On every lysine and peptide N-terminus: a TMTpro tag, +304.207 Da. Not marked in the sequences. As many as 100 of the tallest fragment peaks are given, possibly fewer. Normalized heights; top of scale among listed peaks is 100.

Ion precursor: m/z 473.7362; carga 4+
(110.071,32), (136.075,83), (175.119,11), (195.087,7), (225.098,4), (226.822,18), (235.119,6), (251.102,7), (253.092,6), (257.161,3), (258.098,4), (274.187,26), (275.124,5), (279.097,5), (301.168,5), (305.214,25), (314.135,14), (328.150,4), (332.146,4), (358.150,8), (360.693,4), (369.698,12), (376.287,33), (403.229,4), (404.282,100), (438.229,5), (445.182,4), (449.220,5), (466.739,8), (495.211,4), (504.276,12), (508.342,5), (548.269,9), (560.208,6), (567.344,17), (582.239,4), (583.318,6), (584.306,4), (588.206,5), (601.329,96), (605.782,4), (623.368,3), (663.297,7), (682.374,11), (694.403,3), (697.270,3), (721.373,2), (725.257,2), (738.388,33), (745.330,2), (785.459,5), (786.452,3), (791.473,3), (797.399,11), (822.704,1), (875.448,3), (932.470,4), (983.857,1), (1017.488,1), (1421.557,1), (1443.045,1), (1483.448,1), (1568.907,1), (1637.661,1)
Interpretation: VYDDYGHHPTEVR
Confidence: confident, 99%
Also possible: none
PTMs: only the fixed ones | Elemental formula: C78[13C]7H123N21[15N]2O26 | Explained intensity: 85% | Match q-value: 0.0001 | Residues the ladder does not order: none
Fragment matches:
mz,ion
404.282,b1
601.329,y5
136.075,Y immonium
738.388,y6
376.287,a1
110.071,H immonium
274.187,y2
305.214,cleaved tag
567.344,b2
369.698,y6++
504.276,y4
797.399,b4
682.374,b3
175.119,y1
548.269,y9++
466.739,y8++
358.150,int(YGH)
195.087,int(GH)
663.297,y11++
251.102,int(YD-CO)
235.119,int(HP)
583.318,y5-H2O
279.097,int(YD)
301.168,y5++
438.229,y7++
275.124,int(HH)
403.229,y3
605.782,y10++
584.306,y5-NH3
360.693,y6-H2O++
332.146,int(GHH)
932.470,y8
328.150,int(PTE)
495.211,int(YGHH)
257.161,y2-NH3
875.448,y7
1017.488,b6

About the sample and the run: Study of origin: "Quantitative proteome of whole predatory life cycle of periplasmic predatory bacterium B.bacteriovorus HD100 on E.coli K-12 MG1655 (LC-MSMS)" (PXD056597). Taxon: Bdellovibrio bacteriovorus HD100. Recorded for this sample: strain: HD100 and K-12 MG1655; material: cell pellet; genotype: wild type; medium: Ca/HEPES buffer. enzyme=trypsin. Measured on Orbitrap Fusion Lumos.